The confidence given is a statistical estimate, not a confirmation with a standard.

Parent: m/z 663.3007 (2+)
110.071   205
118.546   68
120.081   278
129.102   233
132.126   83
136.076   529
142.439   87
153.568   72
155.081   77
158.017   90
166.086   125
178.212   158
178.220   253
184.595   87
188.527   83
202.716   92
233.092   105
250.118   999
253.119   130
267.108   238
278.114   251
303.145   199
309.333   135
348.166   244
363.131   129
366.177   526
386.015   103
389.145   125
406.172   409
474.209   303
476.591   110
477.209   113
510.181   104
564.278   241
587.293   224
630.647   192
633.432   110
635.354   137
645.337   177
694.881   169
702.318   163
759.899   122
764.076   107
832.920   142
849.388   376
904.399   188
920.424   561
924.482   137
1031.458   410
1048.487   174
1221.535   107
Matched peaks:
  166.086 y(1) +F
  303.145 y(2) +H
  474.209 y(4) +GN
  587.293 y(5) +I
  702.318 y(6) +D
  849.388 y(7) +F
  920.424 y(8) +A
  1048.487 y(9) +Q
  278.114 b(2) +NY
  406.172 b(3) +Q
  477.209 b(4) +A
  1031.458 y(9)-NH3
  389.145 b(3)-NH3
  250.118 a(2)
  110.071 imm H
  120.081 imm F
  136.076 imm Y
Match: NYQAFDIGNHF, probability 99%
PTMs: none
Chemical formula: C61H80N16O18
Precursor mass error: +2.4 ppm
Cleavages seen: 8 of 10
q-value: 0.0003
From protein: Ethanolamine kinase 2 (ETNK2, Q9NVF9)
Species: Homo sapiens
Precursor neutral mass: 1324.587 Da
Order taken from the database: N1-Y2, G8-N9

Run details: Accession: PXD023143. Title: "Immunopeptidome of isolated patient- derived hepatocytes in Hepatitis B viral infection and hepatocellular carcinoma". The sample under study is from Homo sapiens. Sample conditions: extract: HLA-I bound peptides (immunoprecipitation). The workflow contained no protease digestion step. Instrument = Orbitrap Fusion Lumos; fragmentation = HCD.